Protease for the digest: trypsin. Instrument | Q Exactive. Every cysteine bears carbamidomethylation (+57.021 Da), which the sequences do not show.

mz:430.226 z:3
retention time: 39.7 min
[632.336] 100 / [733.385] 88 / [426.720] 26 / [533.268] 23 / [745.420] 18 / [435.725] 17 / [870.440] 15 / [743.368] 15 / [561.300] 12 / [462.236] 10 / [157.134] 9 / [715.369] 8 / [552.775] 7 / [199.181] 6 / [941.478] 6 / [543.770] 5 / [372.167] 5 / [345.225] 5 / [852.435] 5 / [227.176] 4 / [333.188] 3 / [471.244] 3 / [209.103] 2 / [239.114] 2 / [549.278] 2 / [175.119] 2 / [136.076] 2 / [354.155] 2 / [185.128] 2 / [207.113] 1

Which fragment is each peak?
175.12: y1+
345.23: y3+
561.30: y5+
632.34: y6+
733.39: y7+
870.44: y8+
435.73: y8++
941.48: y9+
471.24: y9++
552.78: y10++
185.13: b2+
715.37: y7-H2O+
852.44: y8-H2O+
426.72: y8-H2O++
462.24: y9-H2O++
543.77: y10-H2O++
157.13: a2+
209.10: AH internal
239.11: HT internal
372.17: YAH internal
136.08: imm. Y

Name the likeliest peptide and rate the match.
1. AIYAHTASEGLR, 0.99

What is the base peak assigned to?
The peak at m/z 632.336 is y6+: the last 6 residues (ASEGLR), charge 1+.